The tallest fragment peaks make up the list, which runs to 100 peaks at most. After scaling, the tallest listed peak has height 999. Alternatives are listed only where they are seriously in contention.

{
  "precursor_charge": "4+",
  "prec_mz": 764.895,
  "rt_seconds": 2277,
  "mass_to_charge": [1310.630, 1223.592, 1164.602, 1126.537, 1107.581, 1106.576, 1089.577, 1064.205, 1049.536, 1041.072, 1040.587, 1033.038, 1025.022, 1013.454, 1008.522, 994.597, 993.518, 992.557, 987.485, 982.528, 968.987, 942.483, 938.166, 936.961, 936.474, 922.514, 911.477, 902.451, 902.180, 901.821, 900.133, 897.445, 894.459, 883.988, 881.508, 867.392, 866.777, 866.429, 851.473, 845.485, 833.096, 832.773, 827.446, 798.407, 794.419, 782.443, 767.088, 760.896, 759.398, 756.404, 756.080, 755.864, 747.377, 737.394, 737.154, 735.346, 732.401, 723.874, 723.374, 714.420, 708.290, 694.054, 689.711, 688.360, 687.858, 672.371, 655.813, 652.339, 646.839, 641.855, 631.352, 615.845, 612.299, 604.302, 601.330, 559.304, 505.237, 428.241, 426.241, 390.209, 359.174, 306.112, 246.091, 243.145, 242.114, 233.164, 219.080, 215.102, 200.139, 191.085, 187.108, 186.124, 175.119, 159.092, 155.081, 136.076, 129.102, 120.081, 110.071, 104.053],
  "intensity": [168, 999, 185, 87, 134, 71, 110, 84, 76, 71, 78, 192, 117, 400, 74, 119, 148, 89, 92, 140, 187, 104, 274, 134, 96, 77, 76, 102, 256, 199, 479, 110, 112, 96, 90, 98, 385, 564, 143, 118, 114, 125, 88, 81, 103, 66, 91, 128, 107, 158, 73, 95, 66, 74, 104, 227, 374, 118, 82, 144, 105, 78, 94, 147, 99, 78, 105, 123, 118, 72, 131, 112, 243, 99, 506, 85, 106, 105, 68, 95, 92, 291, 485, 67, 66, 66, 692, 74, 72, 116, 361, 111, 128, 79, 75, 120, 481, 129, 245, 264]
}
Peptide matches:
  MNLTTDDADGKIRLDQYLAAHLPELSR [0.90]
Intensity explained: 23%; Cleavages seen: 12 of 26
Peak identities:
- 175.119: y1
- 601.330: y5
- 714.420: y6
- 851.473: y7
- 426.241: y7++
- 922.514: y8
- 1040.587: y18++
- 694.054: y18+++
- 732.401: y19+++
- 756.080: y20+++
- 794.419: y21+++
- 832.773: y22+++
- 900.133: y24+++
- 246.091: b2
- 359.174: b3
- 1089.577: y19-NH3++
- 104.053: imm. M
- 110.071: imm. H
- 136.076: imm. Y
Likely interfering peptide: M[+15.9949]ASPLFMMVDSGAR [z=2] - b2 219.080, b3 306.112, y4 390.209, y5 505.237, y6 604.302, y7 735.346, y9 1013.454, y10 1126.537, y11 1223.592, y12 1310.630

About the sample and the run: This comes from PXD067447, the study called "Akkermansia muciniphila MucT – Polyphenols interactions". The sample derives from Akkermansia muciniphila ATCC BAA-835. Recorded for this sample: strain: MucT (ATCC BAA-835); material: cells; medium: basal medium; treatment: vehicle control; time: 21 h. Proteins were subjected to digestion with trypsin. Instrument: Orbitrap Exploris 480; fragmentation: HCD.